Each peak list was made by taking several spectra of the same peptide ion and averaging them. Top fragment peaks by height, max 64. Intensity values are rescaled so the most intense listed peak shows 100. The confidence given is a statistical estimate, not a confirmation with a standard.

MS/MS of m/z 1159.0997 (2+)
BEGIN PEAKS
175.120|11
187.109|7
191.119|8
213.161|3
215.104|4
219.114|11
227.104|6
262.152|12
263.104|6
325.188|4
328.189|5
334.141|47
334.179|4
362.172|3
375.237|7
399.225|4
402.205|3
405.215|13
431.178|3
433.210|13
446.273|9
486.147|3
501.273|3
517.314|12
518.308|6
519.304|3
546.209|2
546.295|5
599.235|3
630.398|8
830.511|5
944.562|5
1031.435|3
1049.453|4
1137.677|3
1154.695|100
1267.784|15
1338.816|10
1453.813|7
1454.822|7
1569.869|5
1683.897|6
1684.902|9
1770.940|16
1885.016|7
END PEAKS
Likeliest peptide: AFDVLSDDDALPLN[Deamidated]SLLAAISR (very strong)
Mods: deamidation on N14
Molecular formula: C102H165N25O36
Calculated monoisotopic mass: 2316.1849 Da
Intensity explained: 55%
Cleavages seen: 15 of 21
Protein match: DNA-binding transcriptional dual regulator ModE (modE, P0A9G8)
Organism: Escherichia coli
Residues the ladder does not order: A1-F2, D9-A10, L11-N14, S15-L16
Ions assigned:
BEGIN PEAKS
175.120|11 [y1]
187.109|7 [int(DV-CO)]
191.119|8 [a2]
213.161|3 [int(VL)]
215.104|4 [int(DV)]
219.114|11 [b2]
227.104|6 [none]
262.152|12 [y2]
263.104|6 [int(FD)]
325.188|4 [none]
328.189|5 [int(DVL)]
334.141|47 [b3]
334.179|4 [none]
362.172|3 [int(FDV)]
375.237|7 [y3]
399.225|4 [none]
402.205|3 [none]
405.215|13 [a4]
431.178|3 [int(LSDD)]
433.210|13 [b4]
446.273|9 [y4]
486.147|3 [none]
501.273|3 [none]
517.314|12 [y5]
518.308|6 [y5+i]
519.304|3 [y5+2i]
546.209|2 [none]
546.295|5 [b5]
599.235|3 [none]
630.398|8 [y6]
830.511|5 [y8]
944.562|5 [none]
1031.435|3 [b10-H2O]
1049.453|4 [b10]
1137.677|3 [y11-H2O]
1154.695|100 [none]
1267.784|15 [none]
1338.816|10 [none]
1453.813|7 [none]
1454.822|7 [y14]
1569.869|5 [y15]
1683.897|6 [none]
1684.902|9 [y16]
1770.940|16 [none]
1885.016|7 [y18]
END PEAKS

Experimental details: Organism: Escherichia coli. Acquired with HCD fragmentation.